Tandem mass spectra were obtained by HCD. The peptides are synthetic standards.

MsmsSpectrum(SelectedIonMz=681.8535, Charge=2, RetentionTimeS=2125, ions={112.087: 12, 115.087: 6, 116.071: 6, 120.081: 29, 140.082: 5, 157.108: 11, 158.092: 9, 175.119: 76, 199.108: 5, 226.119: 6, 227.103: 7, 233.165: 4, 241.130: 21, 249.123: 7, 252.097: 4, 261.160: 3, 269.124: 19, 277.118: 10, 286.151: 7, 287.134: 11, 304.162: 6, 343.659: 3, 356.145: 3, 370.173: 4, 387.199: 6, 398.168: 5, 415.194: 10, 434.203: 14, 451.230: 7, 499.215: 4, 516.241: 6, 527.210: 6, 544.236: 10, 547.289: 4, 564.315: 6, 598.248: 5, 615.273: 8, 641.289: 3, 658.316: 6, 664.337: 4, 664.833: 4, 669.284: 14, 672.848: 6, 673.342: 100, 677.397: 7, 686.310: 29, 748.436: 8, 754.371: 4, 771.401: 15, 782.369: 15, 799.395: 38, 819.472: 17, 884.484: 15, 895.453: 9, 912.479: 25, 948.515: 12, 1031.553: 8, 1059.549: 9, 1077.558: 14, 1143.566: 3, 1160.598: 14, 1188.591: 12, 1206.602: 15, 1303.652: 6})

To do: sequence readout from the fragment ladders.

The precursor has m/z 681.8535 and charge 2+, which gives a neutral mass of 1361.692 Da.

y-ion series, C-terminus onward, starting at 19.018 (water plus a proton):
y1 175.119: +156.101 = R
y2 304.162: +129.043 = E
y3 451.230: +147.068 = F
y4 564.315: +113.085 = L/I
y5 677.397: +113.082 = L/I
y6 748.436: +71.039 = A
y7 819.472: +71.036 = A
y8 948.515: +129.043 = E
y9 1077.558: +129.043 = E
y10 1206.602: +129.044 = E
Subtract the last y ion from the whole peptide (MH+): 156.10 = R

From a start of one proton (1.007), the b ions read from the N-terminal end:
b2 286.151: +285.144 = a gap, perhaps E + R, or V + W
b3 415.194: +129.043 = E
b4 544.236: +129.042 = E
b5 615.273: +71.037 = A
b6 686.310: +71.037 = A
b7 799.395: +113.085 = L/I
b8 912.479: +113.084 = L/I
b9 1059.549: +147.070 = F
b10 1188.591: +129.042 = E
What is left from the last b ion to MH+ less water: 156.10 = R

The matching peptide is REEEAALLFER; 1361.694 Da is its calculated mass. These steps cannot tell L from I.

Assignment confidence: 0.99
Interpreted peaks:
m/z 673.342: parent-NH3++
m/z 175.119: y1+
m/z 799.395: b7+
m/z 686.310: b6+
m/z 120.081: Imm-F
m/z 912.479: b8+
m/z 269.124: b2-NH3+
m/z 819.472: y7+
m/z 1206.602: y10+
m/z 782.369: b7-NH3+
m/z 771.401: a7+
m/z 884.484: a8+
m/z 434.203: y3-NH3+
m/z 1077.558: y9+
m/z 669.284: b6-NH3+
m/z 1160.598: a10+
m/z 948.515: y8+
m/z 112.087: Imm-R-NH3
m/z 1188.591: b10+
m/z 157.108: y1-H2O+
m/z 287.134: y2-NH3+
m/z 544.236: b4+
m/z 277.118: int FE
m/z 415.194: b3+
m/z 158.092: y1-NH3+
m/z 895.453: b8-NH3+
m/z 1059.549: b9+
m/z 748.436: y6+
m/z 1031.553: a9+
m/z 615.273: b5+
m/z 249.123: int FE-CO
m/z 286.151: b2+
m/z 677.397: y5+
m/z 451.230: y3+
m/z 564.315: y4+
m/z 387.199: a3+
m/z 527.210: b4-NH3+
m/z 304.162: y2+
m/z 658.316: a6+
m/z 672.848: parent-H2O++
m/z 516.241: a4+
m/z 598.248: b5-NH3+
m/z 398.168: b3-NH3+
m/z 233.165: int LF-CO
m/z 547.289: y4-NH3+
m/z 261.160: int LF
m/z 343.659: b6++